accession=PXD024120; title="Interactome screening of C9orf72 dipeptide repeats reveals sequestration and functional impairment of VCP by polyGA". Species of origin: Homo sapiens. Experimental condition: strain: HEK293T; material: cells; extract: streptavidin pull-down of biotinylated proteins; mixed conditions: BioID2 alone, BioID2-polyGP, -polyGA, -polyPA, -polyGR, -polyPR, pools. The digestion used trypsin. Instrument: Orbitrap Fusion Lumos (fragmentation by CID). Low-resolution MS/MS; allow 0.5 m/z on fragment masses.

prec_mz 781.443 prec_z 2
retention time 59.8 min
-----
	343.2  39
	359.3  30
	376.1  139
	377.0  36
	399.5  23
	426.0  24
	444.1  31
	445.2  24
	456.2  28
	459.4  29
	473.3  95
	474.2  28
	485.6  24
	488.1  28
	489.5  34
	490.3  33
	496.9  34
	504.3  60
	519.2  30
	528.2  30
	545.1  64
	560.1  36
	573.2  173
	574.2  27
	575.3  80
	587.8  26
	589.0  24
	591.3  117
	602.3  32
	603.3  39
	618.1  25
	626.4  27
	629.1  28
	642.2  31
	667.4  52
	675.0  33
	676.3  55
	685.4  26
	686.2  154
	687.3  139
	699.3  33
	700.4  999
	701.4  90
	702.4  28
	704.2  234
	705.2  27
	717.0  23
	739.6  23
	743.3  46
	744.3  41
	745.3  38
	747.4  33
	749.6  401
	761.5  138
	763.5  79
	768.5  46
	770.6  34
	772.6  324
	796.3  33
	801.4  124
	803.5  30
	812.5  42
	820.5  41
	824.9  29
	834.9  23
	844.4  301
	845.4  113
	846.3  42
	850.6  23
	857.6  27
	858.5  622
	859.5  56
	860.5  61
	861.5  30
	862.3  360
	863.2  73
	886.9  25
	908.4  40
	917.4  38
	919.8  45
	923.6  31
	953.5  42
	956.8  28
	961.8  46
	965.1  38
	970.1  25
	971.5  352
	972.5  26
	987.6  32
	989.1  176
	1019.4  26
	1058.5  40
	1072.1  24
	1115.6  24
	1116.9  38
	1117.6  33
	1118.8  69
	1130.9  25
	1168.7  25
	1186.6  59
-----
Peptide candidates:
#1 DINTFLGTPVQK(+229.16) (high, 99%)
Molecular formula: C68[13C]4H117N16[15N]O21
Calculated monoisotopic mass: 1560.8714 Da
Matched intensity: 58%
Backbone bonds with an ion: 9 of 11
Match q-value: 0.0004
Protein: Proliferation marker protein Ki-67 (MKI67, P46013)
Location: 1794-1805
Organism: Homo sapiens
Order not fixed by the main ion series: D1-N3
Labelled peaks:
- y(4), 700.4
- y(6), 858.5
- b(8), 862.3
- y(7), 971.5
- precursor-H2O++, 772.6
- b(8)-H2O, 844.4
- b(6), 704.2
- b(5)-H2O, 573.2
- b(6)-H2O, 686.2
- y(1), 376.1
- b(7), 761.5
- y(5), 801.4
- b(5), 591.3
- y(4) isotope, 701.4
- b(8) isotope, 863.2
- y(2), 504.3
- b(11), 1186.6
- y(6) isotope, 859.5
- y(7)-H2O, 953.5
- b(10), 1058.5
- b(3), 343.2
- y(3), 603.3
- y(1) isotope, 377.0
- b(4), 444.1
- b(6) isotope, 705.2
- y(7) isotope, 972.5